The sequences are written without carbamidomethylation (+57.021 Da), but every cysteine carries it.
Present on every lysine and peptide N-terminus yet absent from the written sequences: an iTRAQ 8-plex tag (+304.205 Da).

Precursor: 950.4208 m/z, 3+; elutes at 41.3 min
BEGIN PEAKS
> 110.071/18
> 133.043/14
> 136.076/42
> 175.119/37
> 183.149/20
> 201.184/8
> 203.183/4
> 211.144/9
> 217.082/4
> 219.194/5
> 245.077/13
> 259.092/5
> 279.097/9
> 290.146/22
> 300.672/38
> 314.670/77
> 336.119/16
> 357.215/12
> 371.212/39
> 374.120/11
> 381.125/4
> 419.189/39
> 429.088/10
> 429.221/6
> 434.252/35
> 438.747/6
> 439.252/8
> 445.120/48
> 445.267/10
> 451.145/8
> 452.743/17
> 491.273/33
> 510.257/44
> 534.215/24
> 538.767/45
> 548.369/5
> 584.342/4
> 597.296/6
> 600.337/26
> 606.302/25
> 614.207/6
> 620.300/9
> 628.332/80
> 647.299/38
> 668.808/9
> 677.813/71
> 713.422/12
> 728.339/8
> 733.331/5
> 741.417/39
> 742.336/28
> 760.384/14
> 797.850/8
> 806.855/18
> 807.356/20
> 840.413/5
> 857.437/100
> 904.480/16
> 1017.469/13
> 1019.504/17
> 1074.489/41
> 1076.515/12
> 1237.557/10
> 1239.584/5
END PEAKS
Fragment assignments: y1 +R at 175.119, y2 +D at 290.146, y3 +E at 419.189, y4 +D at 534.215, y5 +L at 647.299, y6 +I at 760.384, y7 +P at 857.437, y7(2+) at 429.221, y8 +C at 1017.469, y9 +G at 1074.489, y10 +Y at 1237.557, b1 +E at 434.252, b2 +G at 491.273, b3 +H at 628.332, b3(2+) at 314.670, b4 +L at 741.417, b4(2+) at 371.212, b5 +Y at 904.480, b5(2+) at 452.743, b6 +D at 1019.504, b6(2+) at 510.257, b7 +G at 1076.515, b7(2+) at 538.767, b8 +Y at 1239.584, b8(2+) at 620.300, b9(2+) +D at 677.813, b10(2+) +E at 742.336, b11(2+) +E at 806.855, y4-NH3(2+) at 259.092, y7-NH3 at 840.413, b9-H2O(2+) at 668.808, b10-H2O(2+) at 733.331, b11-H2O(2+) at 797.850, a3 at 600.337, a4 at 713.422, internal-PI-CO at 183.149, internal-PI at 211.144, internal-DE-CO at 217.082, internal-DE at 245.077, internal-YD at 279.097, internal-YDG at 336.119, internal-DEE at 374.120, internal-YGC at 381.125, internal-PILD at 439.252, internal-DGYD at 451.145, imm H at 110.071, imm C(cam) at 133.043, imm Y at 136.076, b11(2+) M+1 at 807.356
Possible peptides: {"EGHLYDGYDEEYGCPILDEDR": "firm, 99%"}
Elemental formula: C116[13C]7H177N30[15N]O45S
Calculated mass: 2848.2441 Da
Error: -1.2 ppm
Share of listed intensity explained: 86%
Bonds covered: 20 of 20
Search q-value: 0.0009
Neutral mass: 2848.241 Da

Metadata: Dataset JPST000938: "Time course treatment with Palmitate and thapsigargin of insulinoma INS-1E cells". The specimen is from Rattus rattus. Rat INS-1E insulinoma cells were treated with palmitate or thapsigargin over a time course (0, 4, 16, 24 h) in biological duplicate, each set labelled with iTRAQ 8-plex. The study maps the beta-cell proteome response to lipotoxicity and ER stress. The sample: material: INS-1E insulinoma cells; strain: INS-1E. Protein cleavage by trypsin. Run on LTQ Orbitrap Velos, fragmented with HCD.